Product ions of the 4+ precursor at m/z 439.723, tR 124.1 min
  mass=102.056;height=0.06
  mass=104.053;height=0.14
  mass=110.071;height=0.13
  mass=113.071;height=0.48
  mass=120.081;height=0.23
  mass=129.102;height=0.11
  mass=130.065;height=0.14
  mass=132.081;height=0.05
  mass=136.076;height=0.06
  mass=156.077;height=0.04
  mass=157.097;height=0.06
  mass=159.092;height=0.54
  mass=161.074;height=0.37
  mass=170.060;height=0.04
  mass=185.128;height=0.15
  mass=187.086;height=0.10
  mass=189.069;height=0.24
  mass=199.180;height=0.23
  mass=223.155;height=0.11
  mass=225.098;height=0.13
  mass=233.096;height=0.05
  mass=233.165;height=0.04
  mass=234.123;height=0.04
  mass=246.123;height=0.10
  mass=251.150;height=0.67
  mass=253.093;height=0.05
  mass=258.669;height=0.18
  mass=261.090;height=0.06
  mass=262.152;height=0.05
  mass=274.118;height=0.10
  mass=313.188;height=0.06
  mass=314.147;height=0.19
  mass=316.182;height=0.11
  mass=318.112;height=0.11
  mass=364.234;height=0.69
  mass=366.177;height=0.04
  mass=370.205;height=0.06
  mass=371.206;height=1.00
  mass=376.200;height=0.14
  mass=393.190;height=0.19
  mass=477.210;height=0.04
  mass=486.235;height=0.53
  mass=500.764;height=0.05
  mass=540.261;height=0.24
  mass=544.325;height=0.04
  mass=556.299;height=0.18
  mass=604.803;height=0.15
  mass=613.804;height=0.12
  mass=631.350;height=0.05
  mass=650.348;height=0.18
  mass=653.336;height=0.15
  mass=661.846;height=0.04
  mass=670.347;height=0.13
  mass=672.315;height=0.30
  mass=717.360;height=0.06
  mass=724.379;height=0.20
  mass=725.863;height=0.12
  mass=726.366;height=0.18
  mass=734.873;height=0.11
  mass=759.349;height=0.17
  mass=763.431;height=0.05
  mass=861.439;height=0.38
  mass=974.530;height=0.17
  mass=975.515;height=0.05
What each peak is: 262.152 y(2) +SR, 393.190 y(3) +M, 540.261 y(4) +F, 653.336 y(5) +L, 724.379 y(6) +A, 861.439 y(7) +H, 974.530 y(8) +L, 556.299 y(9)++ +H, 371.206 y(9)+++, 613.804 y(10)++ +N(+0.98), 670.347 y(11)++ +I, 734.873 y(12)++ +E, 157.097 b(2) +VG, 604.803 y(10)-H2O++, 661.846 y(11)-NH3++, 725.863 y(12)-H2O++, 726.366 y(12)-NH3++, 129.102 a(2), 318.112 int(GME), 366.177 int(IN(+0.98)H), 102.056 immonium E, 104.053 immonium M, 110.071 immonium H, 120.081 immonium F
Best candidate: VGMEIN(+0.98)HLHALFMSR
ID confidence: confident
PTMs: deamidation on N6 | Theoretical neutral mass: 1754.8596 Da | Intensity explained: 39% | Bond coverage: 12 of 14 | Source protein: SEC23-interacting protein (SEC23IP, Q9Y6Y8) | Residues: 555-569 | Precursor neutral mass: 1754.863 Da

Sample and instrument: Sample: Homo sapiens. Experimental condition: material: prostate tissue, FFPE radical prostatectomy; extract: whole cell protein extract, FASP digest; method: super-SILAC spike-in, SAX fractionation, Q Exactive. For digestion, trypsin was used. Fragmentation was carried out by HCD.